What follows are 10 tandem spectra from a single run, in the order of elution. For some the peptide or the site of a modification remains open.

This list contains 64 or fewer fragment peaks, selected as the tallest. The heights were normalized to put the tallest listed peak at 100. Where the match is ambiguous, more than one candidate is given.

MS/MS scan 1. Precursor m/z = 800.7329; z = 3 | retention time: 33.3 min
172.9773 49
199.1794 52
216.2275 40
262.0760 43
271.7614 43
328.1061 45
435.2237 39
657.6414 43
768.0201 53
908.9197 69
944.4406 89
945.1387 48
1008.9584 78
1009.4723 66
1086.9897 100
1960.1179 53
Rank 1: LLGVEAGGDGVDTDRHSATLSGGSK picked at isotope +1 (0.60)
Annotation: 199.1794 is a2, 435.2237 is y5, 908.9197 is y19 2+, 944.4406 is y20 2+, 1008.9584 is y21 2+, 1086.9897 is y23 2+

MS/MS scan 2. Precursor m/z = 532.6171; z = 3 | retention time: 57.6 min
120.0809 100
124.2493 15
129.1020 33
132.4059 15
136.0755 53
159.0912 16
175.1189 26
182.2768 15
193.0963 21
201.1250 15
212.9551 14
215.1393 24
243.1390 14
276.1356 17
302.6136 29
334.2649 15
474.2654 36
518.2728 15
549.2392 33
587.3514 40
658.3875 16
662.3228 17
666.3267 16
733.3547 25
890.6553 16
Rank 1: HNEPALAFQLELGR picked at isotope +1 (0.90)
Protein's organism: Aspergillus brasiliensis | Order not fixed by the main ion series: H1-A5, F8-Q9, E11-G13
Annotation: 120.0809 is immonium F, 175.1189 is y1, 276.1356 is int. FQ, 474.2654 is y4, 549.2392 is b5, 587.3514 is y5, 662.3228 is b6, 733.3547 is b7

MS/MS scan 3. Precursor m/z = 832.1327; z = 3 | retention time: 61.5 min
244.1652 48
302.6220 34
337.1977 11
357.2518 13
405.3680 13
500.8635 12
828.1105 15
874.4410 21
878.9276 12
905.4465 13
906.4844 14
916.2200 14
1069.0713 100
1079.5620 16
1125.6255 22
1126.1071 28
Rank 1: RIQEAFEIATSGRPGPVLVDLPK picked at isotope +1 (0.60)
Annotation: 244.1652 is y2, 357.2518 is y3, 874.4410 is b7, 1069.0713 is b20 2+

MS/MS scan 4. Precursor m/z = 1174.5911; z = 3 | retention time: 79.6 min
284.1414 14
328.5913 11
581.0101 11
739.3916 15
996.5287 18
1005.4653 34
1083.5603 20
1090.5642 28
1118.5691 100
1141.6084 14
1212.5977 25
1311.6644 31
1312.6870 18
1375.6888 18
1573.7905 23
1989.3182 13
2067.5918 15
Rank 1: FFAERDPAAIPWSTTGAEYVVESTGVFTTKDK picked at isotope +1 (0.90)
Protein's organism: Aspergillus brasiliensis | Order not fixed by the main ion series: F1-A9, P11-E18, Y19-V20, T24-V26, F27-K32
Annotation: 739.3916 is y6, 996.5287 is y9, 1005.4653 is b9, 1083.5603 is y10, 1090.5642 is a10, 1118.5691 is b10, 1212.5977 is y11, 1311.6644 is y12, 1573.7905 is y14

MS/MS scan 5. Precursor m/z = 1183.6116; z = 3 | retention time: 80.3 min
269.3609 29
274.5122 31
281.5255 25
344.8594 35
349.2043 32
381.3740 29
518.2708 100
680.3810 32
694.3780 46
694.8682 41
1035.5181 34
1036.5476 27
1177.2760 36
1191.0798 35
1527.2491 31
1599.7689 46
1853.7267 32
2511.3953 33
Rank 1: IRFFAERDPAAIPWSTTGAEYVVESTGVFTTK picked at isotope +2 (0.60)
Annotation: 349.2043 is y3, 518.2708 is b8 2+, 694.3780 is b12 2+, 1035.5181 is b8, 1177.2760 is precursor-NH3 3+, 1599.7689 is b29 2+

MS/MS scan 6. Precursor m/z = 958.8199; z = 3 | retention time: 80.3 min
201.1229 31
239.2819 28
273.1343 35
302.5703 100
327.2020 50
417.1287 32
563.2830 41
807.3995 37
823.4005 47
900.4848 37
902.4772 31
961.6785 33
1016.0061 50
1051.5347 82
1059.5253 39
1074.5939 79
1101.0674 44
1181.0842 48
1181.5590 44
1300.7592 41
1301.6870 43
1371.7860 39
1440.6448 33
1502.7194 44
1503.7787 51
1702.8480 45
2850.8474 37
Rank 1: LVNWC[Carbamidomethyl]VALNTSLSNLEVENKEVEGR picked at isotope +1 (0.90)
Protein's organism: Aspergillus brasiliensis | Order not fixed by the main ion series: L1-N3, L8-T10, S11-L12, S13-N14, L15-E16, V17-R25
Annotation: 327.2020 is b3, 1016.0061 is y18 2+, 1051.5347 is y19 2+, 1059.5253 is y9, 1101.0674 is y20 2+, 1181.0842 is y21 2+, 1301.6870 is y11, 1502.7194 is y13, 1702.8480 is y15

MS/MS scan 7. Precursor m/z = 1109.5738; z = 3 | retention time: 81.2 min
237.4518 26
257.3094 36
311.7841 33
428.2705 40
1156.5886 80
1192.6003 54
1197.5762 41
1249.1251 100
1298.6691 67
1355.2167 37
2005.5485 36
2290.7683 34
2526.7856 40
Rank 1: LLEM[Oxidation]NLVNAPQVADAILGNEIFTHYDRPR picked at isotope +1 (0.55)
Annotation: 428.2705 is y3, 1156.5886 is y20 2+, 1249.1251 is y22 2+, 1298.6691 is y23 2+, 1355.2167 is y24 2+

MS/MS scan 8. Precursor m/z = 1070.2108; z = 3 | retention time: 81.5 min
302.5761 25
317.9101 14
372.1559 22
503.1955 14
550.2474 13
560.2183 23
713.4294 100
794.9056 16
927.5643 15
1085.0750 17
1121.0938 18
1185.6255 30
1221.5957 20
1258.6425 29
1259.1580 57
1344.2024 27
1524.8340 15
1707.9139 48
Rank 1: ELM[Oxidation]MGIFEAGFEKPSPIQEETIPVALTGR picked at isotope +2 (0.55)
Annotation: 372.1559 is b3-H2O, 503.1955 is b4-H2O, 560.2183 is b5-H2O, 713.4294 is y7, 927.5643 is y9, 1085.0750 is y20 2+, 1185.6255 is y11, 1258.6425 is y23 2+, 1707.9139 is y16

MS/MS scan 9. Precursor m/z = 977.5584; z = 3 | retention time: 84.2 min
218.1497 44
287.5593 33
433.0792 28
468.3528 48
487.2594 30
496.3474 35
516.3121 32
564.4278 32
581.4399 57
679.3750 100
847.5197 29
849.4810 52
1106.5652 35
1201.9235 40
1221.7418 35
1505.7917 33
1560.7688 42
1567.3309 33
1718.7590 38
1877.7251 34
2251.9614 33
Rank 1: LKLLLPFLEATLATGNQQQAVYNALAK picked at isotope +2 (0.85)
Protein's organism: Aspergillus brasiliensis | Order not fixed by the main ion series: L1-L4, P6-Q19, A20-V21, N23-L25, A26-K27
Annotation: 218.1497 is y2, 468.3528 is b4, 516.3121 is y5, 581.4399 is b5, 679.3750 is y6, 849.4810 is y8

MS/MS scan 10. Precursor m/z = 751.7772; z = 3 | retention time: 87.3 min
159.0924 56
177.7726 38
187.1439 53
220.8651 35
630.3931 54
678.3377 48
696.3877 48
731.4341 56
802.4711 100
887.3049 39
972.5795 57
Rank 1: TITADVLIIGGGPAGLATALALSR picked at isotope +2 (0.60)
Annotation: 187.1439 is a2, 630.3931 is y6, 696.3877 is b7-H2O, 731.4341 is y7, 802.4711 is y8, 972.5795 is y10

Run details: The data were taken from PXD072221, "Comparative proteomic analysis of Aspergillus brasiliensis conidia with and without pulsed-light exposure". This one is from Aspergillus brasiliensis CBS 101740. Recorded for this sample: strain: CBS 101740; material: conidia; treatment: untreated control; dose: 0 J/cm2. Digestion of the proteins employed trypsin. MS used: Q Exactive HF.